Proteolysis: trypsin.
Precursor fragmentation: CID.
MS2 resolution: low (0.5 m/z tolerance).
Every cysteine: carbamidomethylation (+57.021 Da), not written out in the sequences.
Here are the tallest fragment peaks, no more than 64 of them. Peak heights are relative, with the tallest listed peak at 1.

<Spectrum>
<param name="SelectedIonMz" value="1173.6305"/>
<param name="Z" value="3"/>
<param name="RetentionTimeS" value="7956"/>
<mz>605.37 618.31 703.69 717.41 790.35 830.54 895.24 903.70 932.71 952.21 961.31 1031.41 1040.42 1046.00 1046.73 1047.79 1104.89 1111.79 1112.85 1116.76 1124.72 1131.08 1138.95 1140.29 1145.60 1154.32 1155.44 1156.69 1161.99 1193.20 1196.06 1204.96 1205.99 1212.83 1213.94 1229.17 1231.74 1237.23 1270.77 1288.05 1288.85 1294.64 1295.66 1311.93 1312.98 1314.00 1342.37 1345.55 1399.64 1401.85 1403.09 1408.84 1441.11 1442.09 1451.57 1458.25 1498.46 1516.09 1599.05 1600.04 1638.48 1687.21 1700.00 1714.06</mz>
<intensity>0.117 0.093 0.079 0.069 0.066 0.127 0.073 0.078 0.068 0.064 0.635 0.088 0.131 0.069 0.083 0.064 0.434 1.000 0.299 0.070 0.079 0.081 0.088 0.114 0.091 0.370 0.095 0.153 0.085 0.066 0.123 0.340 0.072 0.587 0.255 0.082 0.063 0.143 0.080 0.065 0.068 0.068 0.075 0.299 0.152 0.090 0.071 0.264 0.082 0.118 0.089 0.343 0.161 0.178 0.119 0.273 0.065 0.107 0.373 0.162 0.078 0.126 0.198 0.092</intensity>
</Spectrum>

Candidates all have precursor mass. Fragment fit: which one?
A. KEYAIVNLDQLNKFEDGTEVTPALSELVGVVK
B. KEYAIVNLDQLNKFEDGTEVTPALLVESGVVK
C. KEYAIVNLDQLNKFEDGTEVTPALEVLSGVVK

Option B, KEYAIVNLDQLNKFEDGTEVTPALLVESGVVK. Matched fragment ions of the b and y series: 24 for A, 28 for B and 25 for C.

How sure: 0.99
Annotation:
| m/z | ion |
|---|---|
| 618.31 | y6 |
| 717.41 | y7 |
| 830.54 | y8 |
| 1111.79 | y11 |
| 1212.83 | y12 |
| 1311.93 | y13 |
| 1599.05 | y16 |
| 1714.06 | y17 |
| 1116.76 | y21 2+ |
| 1237.23 | y23 2+ |
| 1458.25 | y27 2+ |
| 1131.08 | y31 3+ |
| 605.37 | b5 |
| 1046.73 | b9 |
| 961.31 | b16 2+ |
| 1040.42 | b18 2+ |
| 1104.89 | b19 2+ |
| 1154.32 | b20 2+ |
| 1204.96 | b21 2+ |
| 1288.85 | b23 2+ |
| 1345.55 | b24 2+ |
| 1451.57 | b26 2+ |
| 1516.09 | b27 2+ |
| 1342.37 | y25-H2O 2+ |
| 1156.69 | b10-H2O |
| 1270.77 | b11-NH3 |
| 952.21 | b16-H2O 2+ |
| 1401.85 | b12 or b25 2+ |
| 1687.21 | b31 2+ or y31-H2O 2+ |
| 1047.79 | b9 M+1 |
| 1112.85 | y11 M+1 |
| 1213.94 | y12 M+1 |
| 1312.98 | y13 M+1 |
| 1600.04 | y16 M+1 |